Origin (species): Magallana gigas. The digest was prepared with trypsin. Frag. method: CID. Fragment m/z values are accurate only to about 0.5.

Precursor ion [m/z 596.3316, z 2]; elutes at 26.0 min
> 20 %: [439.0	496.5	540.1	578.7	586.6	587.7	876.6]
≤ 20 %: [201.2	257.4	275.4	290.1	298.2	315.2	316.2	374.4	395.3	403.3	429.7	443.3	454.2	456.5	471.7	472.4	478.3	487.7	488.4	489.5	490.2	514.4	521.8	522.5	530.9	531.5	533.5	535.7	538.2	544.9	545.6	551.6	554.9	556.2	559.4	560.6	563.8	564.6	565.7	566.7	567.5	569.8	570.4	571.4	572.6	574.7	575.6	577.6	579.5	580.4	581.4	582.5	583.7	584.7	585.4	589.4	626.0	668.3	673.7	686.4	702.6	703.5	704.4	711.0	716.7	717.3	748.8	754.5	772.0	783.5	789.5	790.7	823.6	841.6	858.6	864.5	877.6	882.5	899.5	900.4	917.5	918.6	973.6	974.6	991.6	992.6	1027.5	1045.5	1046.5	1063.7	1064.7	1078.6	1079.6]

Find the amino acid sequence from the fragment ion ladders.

The precursor ion (m/z 596.3316, charge 2+) has a neutral mass of 1190.649 Da.

y ions read from the C-terminal end; the starting point is water plus a proton (19.018):
y2 275.4: +256.4 = tentatively K/Q + K/Q
y3 374.4: +99.0 = V
y4 488.4: +114.0 = N
y5 589.4: +101.0 = T
y6 702.6: +113.2 = L/I
y7 789.5: +86.9 = S
y8 876.6: +87.1 = S
y9 991.6: +115.0 = D
y10 1078.6: +87.0 = S
Spacing between the final y ion and MH+: 113.1 = L/I

b-ion series, N-terminus onward, starting at 1.007 (a proton):
b2 201.2: +200.2 = tentatively A + E, or C + P, or L/I + S, or T + V, order unknown
b4 403.3: +202.1 = tentatively A + M, or C + V, or D + S, or T + T, order unknown
b(n) 917.5: +514.2 = a gap of unknown composition
From: last b ion; to: whole peptide (MH+ - H2O); difference: 256.1 = tentatively K/Q + K/Q

Combined: LSDSSLTNV[gap 256.4]. These steps give only the mass of each gap. Leu and Ile weigh the same, so both are written L.

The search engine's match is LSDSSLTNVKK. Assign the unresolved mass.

The gap of 256.4 is KK, calculated 256.190.
Total: 1190.651 Da calculated, 1190.649 Da from the precursor.

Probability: 0.99
What each peak is: 201.2 -> b2+, 257.4 -> y2-H2O+, 275.4 -> y2+, 298.2 -> b3-H2O+, 374.4 -> y3+, 403.3 -> b4+, 439.0 -> y8++, 472.4 -> b5-H2O+, 488.4 -> y4+, 489.5 -> y4+ isotope, 496.5 -> y9++, 530.9 -> y10-H2O++, 540.1 -> y10++, 571.4 -> y5-H2O+, 585.4 -> b6-H2O+, 587.7 -> parent-H2O++, 589.4 -> y5+, 686.4 -> b7-H2O+, 702.6 -> y6+, 703.5 -> y6+ isotope, 789.5 -> y7+, 790.7 -> y7+ isotope, 858.6 -> y8-H2O+, 876.6 -> y8+, 877.6 -> y8+ isotope, 899.5 -> b9-H2O+, 900.4 -> b9-NH3+, 917.5 -> b9+, 918.6 -> b9+ isotope, 973.6 -> y9-H2O+, 991.6 -> y9+, 992.6 -> y9+ isotope, 1027.5 -> b10-H2O+, 1078.6 -> y10+, 1079.6 -> y10+ isotope